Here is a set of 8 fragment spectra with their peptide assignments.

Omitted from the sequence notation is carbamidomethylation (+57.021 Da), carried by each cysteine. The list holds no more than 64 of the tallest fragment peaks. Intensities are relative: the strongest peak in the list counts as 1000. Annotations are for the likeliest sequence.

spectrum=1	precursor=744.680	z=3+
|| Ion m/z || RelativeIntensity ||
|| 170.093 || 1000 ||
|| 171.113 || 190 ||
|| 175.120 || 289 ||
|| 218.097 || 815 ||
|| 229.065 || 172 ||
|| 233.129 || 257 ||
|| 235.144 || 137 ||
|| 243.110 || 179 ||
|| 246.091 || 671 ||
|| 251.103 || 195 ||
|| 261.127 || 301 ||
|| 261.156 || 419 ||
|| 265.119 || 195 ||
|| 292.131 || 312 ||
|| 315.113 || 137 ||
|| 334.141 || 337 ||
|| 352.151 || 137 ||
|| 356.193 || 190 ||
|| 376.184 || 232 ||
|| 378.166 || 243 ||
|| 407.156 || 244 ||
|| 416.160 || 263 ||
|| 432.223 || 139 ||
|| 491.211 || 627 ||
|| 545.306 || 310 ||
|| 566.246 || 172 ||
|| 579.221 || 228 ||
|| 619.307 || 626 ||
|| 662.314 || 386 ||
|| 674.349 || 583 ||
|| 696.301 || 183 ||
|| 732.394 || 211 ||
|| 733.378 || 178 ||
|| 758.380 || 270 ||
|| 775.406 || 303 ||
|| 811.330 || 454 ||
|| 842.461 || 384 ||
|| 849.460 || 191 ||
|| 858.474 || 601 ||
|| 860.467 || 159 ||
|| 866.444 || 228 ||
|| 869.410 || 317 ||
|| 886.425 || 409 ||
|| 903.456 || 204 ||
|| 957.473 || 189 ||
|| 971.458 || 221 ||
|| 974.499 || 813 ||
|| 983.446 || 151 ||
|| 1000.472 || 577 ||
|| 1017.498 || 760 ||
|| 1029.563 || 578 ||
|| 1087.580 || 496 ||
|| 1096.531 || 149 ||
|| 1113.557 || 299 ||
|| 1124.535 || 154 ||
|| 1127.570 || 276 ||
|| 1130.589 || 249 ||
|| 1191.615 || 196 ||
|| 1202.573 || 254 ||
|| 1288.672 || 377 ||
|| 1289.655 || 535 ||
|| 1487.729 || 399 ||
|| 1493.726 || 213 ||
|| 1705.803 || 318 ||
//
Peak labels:
| m/z | ion |
|---|---|
| 261.156 | y2 |
| 376.184 | y3 |
| 491.211 | y4 |
| 662.314 | y5 |
| 903.456 | y7 |
| 1017.498 | y8 |
| 1130.589 | y9 |
| 246.091 | b2 |
| 696.301 | b6 |
| 811.330 | b7 |
| 886.425 | y7-NH3 |
| 1000.472 | y8-NH3 |
| 1113.557 | y9-NH3 |
| 229.065 | b2-NH3 |
| 315.113 | b3-H2O |
| 416.160 | b4-H2O |
| 579.221 | b5-H2O |
| 218.097 | a2 |
| 334.141 | internal STY-H2O |
| 352.151 | internal STY |
| 356.193 | internal QIN |
| 378.166 | internal YVD |
| 407.156 | internal DYQ |
Candidate peptides:
#1 NMSTYVDYQINQLK[Carbamyl]DDNK (very likely)
Mods: carbamylation on K14
Theoretical neutral mass: 2231.0165 Da
Share of listed intensity explained: 39%

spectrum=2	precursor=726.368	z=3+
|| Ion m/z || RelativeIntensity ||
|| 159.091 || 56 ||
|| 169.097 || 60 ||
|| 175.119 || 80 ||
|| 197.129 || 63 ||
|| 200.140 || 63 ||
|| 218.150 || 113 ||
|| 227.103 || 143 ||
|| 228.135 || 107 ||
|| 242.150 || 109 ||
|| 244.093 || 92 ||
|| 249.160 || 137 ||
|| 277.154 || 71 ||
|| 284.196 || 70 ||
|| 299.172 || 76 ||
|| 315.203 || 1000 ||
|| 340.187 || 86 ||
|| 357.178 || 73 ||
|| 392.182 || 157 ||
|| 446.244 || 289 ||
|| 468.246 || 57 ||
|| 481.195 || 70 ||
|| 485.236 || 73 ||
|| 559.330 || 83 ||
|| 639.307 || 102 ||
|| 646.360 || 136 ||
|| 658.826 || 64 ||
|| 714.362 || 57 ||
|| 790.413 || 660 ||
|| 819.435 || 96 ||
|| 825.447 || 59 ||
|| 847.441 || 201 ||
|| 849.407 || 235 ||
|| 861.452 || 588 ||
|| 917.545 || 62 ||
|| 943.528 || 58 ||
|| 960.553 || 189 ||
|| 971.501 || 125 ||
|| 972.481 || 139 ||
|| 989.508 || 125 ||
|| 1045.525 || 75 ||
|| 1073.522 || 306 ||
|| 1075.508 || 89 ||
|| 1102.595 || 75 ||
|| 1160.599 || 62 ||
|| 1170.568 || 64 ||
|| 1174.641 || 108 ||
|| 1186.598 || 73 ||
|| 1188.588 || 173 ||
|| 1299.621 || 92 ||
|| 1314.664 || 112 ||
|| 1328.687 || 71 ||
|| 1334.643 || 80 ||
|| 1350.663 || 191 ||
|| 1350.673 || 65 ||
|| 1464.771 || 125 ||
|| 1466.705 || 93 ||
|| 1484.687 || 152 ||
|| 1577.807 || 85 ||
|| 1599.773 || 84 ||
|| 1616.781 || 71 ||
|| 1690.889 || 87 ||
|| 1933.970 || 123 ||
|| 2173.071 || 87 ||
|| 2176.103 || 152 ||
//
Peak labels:
| m/z | ion |
|---|---|
| 218.150 | y2 |
| 315.203 | y3 |
| 446.244 | y4 |
| 559.330 | y5 |
| 646.360 | y6 |
| 790.413 | y8 |
| 861.452 | y9 |
| 989.508 | y10 |
| 1102.595 | y11 |
| 242.150 | b3 |
| 485.236 | b5 |
| 825.447 | b8 |
| 1075.508 | b10 |
| 1188.588 | b11 |
| 200.140 | y2-H2O |
| 971.501 | y10-H2O |
| 972.481 | y10-NH3 |
| 1334.643 | y13-H2O |
| 1170.568 | b11-H2O |
| 1299.621 | b12-NH3 |
| 1160.599 | a11 |
| 169.097 | internal PA |
| 228.135 | internal LN |
| 244.093 | internal NE |
| 357.178 | internal LNE |
Candidate peptides:
#1 AGLNEINLPELQAGSSIMPAK, carrying an aluminium ion in place of three protons (+23.958 Da) at an undetermined site (very likely)

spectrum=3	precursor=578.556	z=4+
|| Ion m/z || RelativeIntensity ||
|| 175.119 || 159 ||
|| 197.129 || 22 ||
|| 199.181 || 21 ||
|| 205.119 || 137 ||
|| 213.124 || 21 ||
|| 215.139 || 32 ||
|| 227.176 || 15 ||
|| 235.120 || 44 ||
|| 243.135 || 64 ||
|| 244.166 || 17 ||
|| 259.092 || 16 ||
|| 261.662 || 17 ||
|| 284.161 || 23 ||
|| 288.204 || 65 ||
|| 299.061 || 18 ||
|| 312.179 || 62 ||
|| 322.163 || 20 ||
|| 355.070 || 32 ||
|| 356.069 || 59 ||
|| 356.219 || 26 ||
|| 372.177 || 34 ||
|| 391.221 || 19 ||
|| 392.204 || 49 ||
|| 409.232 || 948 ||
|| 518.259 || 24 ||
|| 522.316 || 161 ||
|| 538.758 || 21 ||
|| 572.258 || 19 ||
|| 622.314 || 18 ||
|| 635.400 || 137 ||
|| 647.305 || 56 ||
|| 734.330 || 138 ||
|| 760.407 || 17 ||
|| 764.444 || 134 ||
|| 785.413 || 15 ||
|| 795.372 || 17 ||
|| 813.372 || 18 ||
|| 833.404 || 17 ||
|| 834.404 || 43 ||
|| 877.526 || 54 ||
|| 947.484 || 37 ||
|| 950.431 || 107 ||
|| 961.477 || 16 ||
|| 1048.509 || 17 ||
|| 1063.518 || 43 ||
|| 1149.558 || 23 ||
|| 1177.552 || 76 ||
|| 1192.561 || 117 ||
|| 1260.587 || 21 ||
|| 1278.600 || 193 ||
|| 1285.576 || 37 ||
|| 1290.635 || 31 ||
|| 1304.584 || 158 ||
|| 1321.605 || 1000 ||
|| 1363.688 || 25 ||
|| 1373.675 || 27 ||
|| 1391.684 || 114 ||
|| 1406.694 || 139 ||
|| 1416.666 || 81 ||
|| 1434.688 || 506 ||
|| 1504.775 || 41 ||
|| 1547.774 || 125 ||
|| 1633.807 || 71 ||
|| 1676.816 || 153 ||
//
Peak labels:
| m/z | ion |
|---|---|
| 175.119 | y1 |
| 312.179 | y2 |
| 409.232 | y3 |
| 205.119 | y3²⁺ |
| 522.316 | y4 |
| 261.662 | y4²⁺ |
| 635.400 | y5 |
| 764.444 | y6 |
| 877.526 | y7 |
| 813.372 | b7 |
| 950.431 | b8 |
| 1063.518 | b9 |
| 1192.561 | b10 |
| 1321.605 | b11 |
| 1434.688 | b12 |
| 1547.774 | b13 |
| 1676.816 | b14 |
| 391.221 | y3-H2O |
| 392.204 | y3-NH3 |
| 795.372 | b7-H2O |
| 1416.666 | b12-H2O |
| 1406.694 | a12 |
| 197.129 | internal TL-H2O |
| 199.181 | internal IL-CO |
| 215.139 | internal TL |
| 227.176 | internal IL |
| 235.120 | internal PH |
| 243.135 | internal IE |
| 259.092 | internal EE |
| 356.219 | internal EIL |
| 372.177 | internal IEE |
Candidate peptides:
#1 [Carbamyl]-TTDTHTLHIEEILELLPHR (very likely)
Mods: carbamylation on the N-terminus
Theoretical neutral mass: 2310.1968 Da
Share of listed intensity explained: 75%

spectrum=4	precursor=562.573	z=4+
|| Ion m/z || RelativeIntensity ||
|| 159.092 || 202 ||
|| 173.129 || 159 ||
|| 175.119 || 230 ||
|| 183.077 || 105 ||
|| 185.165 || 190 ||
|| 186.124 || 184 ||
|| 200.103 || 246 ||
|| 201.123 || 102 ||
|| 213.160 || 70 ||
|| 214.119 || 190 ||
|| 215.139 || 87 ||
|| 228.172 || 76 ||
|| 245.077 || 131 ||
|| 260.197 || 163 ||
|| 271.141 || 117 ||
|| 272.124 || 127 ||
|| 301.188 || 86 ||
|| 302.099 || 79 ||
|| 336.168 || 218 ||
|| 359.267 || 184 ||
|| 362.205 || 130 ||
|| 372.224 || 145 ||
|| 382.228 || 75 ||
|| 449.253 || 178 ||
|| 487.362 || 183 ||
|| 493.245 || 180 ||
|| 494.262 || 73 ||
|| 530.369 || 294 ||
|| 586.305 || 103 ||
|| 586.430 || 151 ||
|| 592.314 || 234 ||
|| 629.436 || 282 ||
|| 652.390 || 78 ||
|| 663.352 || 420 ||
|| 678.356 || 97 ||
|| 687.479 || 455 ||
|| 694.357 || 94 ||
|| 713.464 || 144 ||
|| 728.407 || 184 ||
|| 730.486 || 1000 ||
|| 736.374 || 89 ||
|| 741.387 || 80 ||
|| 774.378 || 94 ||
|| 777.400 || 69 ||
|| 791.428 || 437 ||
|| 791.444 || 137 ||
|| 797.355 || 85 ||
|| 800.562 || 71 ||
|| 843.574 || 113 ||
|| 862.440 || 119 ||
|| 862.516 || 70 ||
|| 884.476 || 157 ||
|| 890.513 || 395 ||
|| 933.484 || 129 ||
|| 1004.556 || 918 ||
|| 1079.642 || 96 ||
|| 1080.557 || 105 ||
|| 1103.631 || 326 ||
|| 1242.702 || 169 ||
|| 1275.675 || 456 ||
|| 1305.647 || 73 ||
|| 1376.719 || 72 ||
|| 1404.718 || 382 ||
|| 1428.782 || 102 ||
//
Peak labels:
| m/z | ion |
|---|---|
| 260.197 | y2 |
| 359.267 | y3 |
| 530.369 | y4 |
| 629.436 | y5 |
| 730.486 | y6 |
| 843.574 | y7 |
| 382.228 | y10³⁺ |
| 228.172 | b2 |
| 678.356 | b6 |
| 791.444 | b7 |
| 890.513 | b8 |
| 1004.556 | b9 |
| 1103.631 | b10 |
| 1275.675 | b12 |
| 1404.718 | b13 |
| 713.464 | y6-NH3 |
| 862.516 | a8 |
| 1376.719 | a13 |
| 173.129 | internal TV-CO |
| 185.165 | internal IV-CO |
| 186.124 | internal VN-CO |
| 201.123 | internal TV |
| 213.160 | internal IV |
| 214.119 | internal VN |
| 215.139 | internal IT |
| 245.077 | internal DE |
| 271.141 | internal NVG |
| 272.124 | internal VGD |
| 302.099 | internal GDE |
| 372.224 | internal TVK[Carbamyl] |
Candidate peptides:
#1 VKHPSEIVNVGDEITVK[Carbamyl]VLK (very likely)
Mods: carbamylation on K17
Theoretical neutral mass: 2246.2634 Da
Share of listed intensity explained: 56%

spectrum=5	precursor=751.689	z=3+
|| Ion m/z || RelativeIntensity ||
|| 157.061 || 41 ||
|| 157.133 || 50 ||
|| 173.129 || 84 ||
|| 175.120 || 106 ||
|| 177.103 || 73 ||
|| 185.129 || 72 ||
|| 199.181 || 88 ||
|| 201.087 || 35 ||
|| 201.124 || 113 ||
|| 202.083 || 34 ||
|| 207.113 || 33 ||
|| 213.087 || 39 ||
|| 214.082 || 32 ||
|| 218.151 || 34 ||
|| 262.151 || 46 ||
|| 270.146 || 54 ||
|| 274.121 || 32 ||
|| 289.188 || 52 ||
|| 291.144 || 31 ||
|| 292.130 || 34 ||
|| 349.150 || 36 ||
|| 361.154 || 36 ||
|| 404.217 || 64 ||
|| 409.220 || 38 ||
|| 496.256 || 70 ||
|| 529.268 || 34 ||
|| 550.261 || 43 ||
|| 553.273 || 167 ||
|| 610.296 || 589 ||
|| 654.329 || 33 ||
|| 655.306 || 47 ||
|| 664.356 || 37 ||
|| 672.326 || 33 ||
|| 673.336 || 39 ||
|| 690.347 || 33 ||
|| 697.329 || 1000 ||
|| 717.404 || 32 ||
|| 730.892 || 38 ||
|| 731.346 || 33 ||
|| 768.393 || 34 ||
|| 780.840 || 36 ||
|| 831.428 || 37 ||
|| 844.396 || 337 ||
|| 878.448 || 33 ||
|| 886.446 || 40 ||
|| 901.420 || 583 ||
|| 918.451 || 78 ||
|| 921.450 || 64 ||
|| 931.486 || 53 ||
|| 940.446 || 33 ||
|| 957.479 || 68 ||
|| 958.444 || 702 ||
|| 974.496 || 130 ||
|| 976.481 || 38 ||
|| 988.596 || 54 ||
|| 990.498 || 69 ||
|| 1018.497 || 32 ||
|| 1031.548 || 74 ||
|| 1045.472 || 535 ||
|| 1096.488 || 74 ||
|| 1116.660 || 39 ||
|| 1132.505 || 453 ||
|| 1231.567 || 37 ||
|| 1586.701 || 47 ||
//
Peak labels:
| m/z | ion |
|---|---|
| 175.120 | y1 |
| 262.151 | y2 |
| 409.220 | y3 |
| 496.256 | y4 |
| 553.273 | y5 |
| 610.296 | y6 |
| 697.329 | y7 |
| 844.396 | y8 |
| 901.420 | y9 |
| 958.444 | y10 |
| 1045.472 | y11 |
| 1132.505 | y12 |
| 201.124 | b2 |
| 690.347 | b7 |
| 974.496 | b11 |
| 270.146 | b3-H2O |
| 529.268 | b5-NH3 |
| 672.326 | b7-H2O |
| 957.479 | b11-NH3 |
| 173.129 | a2 |
| 202.083 | internal SGG |
| 274.121 | internal GFS-H2O |
| 292.130 | internal GFS |
| 349.150 | internal GGFS |
Candidate peptides:
#1 ISSSK[Carbamyl]GSLGGGFSSGGFSGGSFSR (very likely)
Mods: carbamylation on K5
Theoretical neutral mass: 2252.0458 Da
Share of listed intensity explained: 74%

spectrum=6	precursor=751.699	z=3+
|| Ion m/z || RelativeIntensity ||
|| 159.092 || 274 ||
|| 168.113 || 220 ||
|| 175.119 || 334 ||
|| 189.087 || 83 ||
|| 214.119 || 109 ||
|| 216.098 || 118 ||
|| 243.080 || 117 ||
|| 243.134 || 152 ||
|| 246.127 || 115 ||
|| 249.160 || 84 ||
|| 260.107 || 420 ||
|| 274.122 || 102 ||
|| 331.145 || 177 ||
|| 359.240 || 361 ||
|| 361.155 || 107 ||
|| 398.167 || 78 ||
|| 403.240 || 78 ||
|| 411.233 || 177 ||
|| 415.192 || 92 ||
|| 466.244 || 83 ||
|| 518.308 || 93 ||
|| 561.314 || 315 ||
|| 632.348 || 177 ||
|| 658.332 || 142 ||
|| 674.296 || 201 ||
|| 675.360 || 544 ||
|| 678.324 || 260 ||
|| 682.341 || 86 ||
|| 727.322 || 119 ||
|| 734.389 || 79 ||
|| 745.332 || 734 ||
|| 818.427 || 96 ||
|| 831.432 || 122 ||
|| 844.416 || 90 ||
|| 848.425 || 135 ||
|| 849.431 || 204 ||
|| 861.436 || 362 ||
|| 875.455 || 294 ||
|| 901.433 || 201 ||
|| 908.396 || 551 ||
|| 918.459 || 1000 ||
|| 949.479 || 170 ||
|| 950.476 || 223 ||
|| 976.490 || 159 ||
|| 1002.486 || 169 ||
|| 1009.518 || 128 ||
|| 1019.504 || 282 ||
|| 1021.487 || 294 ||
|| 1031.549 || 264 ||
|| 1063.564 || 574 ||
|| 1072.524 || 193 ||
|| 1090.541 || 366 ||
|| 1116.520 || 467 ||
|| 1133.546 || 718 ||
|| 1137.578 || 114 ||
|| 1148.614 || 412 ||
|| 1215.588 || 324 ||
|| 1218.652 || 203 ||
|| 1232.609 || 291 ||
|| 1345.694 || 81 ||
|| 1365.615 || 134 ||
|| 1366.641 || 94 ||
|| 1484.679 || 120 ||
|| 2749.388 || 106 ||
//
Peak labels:
| m/z | ion |
|---|---|
| 175.119 | y1 |
| 403.240 | y3 |
| 561.314 | y5 |
| 675.360 | y6 |
| 861.436 | y7 |
| 918.459 | y8 |
| 1019.504 | y9 |
| 1133.546 | y10 |
| 1232.609 | y11 |
| 1345.694 | y12 |
| 260.107 | b2 |
| 331.145 | b3 |
| 674.296 | b7 |
| 745.332 | b8 |
| 908.396 | b9 |
| 1021.487 | b10 |
| 658.332 | y6-NH3 |
| 844.416 | y7-NH3 |
| 901.433 | y8-NH3 |
| 1002.486 | y9-NH3 |
| 1116.520 | y10-NH3 |
| 1215.588 | y11-NH3 |
| 243.080 | b2-NH3 |
| 727.322 | b8-H2O |
| 214.119 | internal VN |
| 216.098 | internal NT |
| 159.092 | imm(W) |
Candidate peptides:
#1 MQASGAQAYLVNTGWNGTGK[Carbamyl]R (very likely)
Mods: carbamylation on K20
Theoretical neutral mass: 2252.0756 Da
Share of listed intensity explained: 57%

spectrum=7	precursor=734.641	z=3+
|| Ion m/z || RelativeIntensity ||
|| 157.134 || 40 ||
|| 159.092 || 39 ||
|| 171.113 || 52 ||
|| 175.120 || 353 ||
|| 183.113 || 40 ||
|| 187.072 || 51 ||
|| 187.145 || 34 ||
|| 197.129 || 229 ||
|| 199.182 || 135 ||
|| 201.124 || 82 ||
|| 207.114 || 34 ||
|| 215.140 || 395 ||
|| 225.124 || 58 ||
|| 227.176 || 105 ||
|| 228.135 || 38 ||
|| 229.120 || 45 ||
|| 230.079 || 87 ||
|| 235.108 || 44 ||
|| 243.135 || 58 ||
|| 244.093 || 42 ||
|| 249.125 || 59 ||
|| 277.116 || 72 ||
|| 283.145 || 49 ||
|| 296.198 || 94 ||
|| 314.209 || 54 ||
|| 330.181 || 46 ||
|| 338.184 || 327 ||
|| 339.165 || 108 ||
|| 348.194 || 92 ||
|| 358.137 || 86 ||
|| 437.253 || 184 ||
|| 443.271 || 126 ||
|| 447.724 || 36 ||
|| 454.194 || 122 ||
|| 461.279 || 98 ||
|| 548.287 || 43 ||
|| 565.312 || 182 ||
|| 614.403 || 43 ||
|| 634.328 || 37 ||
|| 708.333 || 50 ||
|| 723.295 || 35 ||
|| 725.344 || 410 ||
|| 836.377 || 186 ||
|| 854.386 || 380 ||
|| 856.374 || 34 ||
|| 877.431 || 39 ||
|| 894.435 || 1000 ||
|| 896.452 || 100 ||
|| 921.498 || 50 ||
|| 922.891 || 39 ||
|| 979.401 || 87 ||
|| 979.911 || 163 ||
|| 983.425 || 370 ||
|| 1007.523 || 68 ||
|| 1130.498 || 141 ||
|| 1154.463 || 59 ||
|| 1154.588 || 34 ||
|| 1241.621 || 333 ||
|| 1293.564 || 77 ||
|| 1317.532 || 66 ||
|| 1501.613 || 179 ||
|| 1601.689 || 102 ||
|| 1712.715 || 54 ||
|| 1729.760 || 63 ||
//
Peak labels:
| m/z | ion |
|---|---|
| 175.120 | y1 |
| 338.184 | y2 |
| 437.253 | y3 |
| 565.312 | y4 |
| 725.344 | y5 |
| 854.386 | y6 |
| 983.425 | y7 |
| 1130.498 | y8 |
| 1293.564 | y9 |
| 243.135 | b2 |
| 723.295 | b6 |
| 548.287 | y4-NH3 |
| 836.377 | y6-H2O |
| 225.124 | b2-H2O |
| 339.165 | b3-H2O |
| 215.140 | a2 |
| 187.072 | internal GE |
| 228.135 | internal IN |
Candidate peptides:
#1 EINDQVGEYFEECQVYR, carrying an aluminium ion in place of three protons (+23.958 Da) at an undetermined site (very likely)

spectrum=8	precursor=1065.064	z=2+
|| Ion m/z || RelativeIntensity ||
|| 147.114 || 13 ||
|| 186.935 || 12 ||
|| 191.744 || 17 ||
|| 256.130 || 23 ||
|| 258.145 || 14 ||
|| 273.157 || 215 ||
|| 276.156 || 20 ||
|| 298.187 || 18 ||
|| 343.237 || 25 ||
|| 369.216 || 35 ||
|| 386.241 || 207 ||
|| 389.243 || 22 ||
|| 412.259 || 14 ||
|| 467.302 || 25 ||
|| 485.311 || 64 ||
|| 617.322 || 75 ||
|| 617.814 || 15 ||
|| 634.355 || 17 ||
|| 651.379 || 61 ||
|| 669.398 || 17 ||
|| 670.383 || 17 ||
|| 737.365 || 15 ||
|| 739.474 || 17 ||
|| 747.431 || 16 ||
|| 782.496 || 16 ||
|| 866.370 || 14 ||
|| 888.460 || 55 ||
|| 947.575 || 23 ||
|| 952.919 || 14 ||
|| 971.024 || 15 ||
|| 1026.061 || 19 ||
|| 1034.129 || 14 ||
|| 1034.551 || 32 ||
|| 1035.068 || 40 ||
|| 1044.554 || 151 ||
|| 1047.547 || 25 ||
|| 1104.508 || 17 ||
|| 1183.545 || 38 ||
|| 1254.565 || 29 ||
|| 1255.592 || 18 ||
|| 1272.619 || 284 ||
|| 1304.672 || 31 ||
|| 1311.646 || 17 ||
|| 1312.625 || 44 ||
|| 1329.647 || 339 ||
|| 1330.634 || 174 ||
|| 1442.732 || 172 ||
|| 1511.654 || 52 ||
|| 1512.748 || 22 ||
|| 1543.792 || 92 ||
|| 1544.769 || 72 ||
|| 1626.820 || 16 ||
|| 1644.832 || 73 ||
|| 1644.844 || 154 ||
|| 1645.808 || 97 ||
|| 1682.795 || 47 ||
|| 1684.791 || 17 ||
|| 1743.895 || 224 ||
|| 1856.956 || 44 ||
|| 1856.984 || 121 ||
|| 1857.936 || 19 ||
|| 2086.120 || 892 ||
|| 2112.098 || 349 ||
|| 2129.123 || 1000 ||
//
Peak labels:
| m/z | ion |
|---|---|
| 147.114 | y1 |
| 276.156 | y2 |
| 389.243 | y3 |
| 617.322 | y5 |
| 888.460 | y7 |
| 1272.619 | y11 |
| 1329.647 | y12 |
| 1442.732 | y13 |
| 1543.792 | y14 |
| 1644.832 | y15 |
| 1743.895 | y16 |
| 1856.984 | y17 |
| 273.157 | b2 |
| 386.241 | b3 |
| 485.311 | b4 |
| 258.145 | y2-H2O |
| 1255.592 | y11-NH3 |
| 1311.646 | y12-H2O |
| 1312.625 | y12-NH3 |
| 1626.820 | y15-H2O |
| 256.130 | b2-NH3 |
| 369.216 | b3-NH3 |
| 467.302 | b4-H2O |
| 669.398 | b6-H2O |
| 670.383 | b6-NH3 |
| 2129.123 | precursor |
Candidate peptides:
#1 TK[Carbamyl]IVTTLGPATDRDNNLEK (very likely)
#2 [Carbamyl]-TKIVTTLGPATDRDNNLEK (long shot)
Localization is not certain.
Mods: carbamylation on K2
Theoretical neutral mass: 2128.1124 Da
Share of listed intensity explained: 55%

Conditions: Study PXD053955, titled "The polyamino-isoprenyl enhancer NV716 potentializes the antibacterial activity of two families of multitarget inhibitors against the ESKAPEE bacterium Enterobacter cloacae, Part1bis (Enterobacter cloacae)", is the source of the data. The biological source of the sample is Enterobacter cloacae. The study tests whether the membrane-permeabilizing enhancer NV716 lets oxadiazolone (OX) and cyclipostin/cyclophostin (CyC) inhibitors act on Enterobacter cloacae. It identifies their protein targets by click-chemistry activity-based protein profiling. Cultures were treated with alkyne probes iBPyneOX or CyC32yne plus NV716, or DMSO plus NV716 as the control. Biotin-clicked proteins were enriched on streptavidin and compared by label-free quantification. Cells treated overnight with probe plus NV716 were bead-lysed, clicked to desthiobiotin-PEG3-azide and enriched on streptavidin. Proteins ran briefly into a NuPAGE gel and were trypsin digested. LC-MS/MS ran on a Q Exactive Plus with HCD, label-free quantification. The proteins were cleaved with trypsin. Note that the instrument was Q Exactive Plus. The software merged each recognised isotope cluster into one peak at charge 1.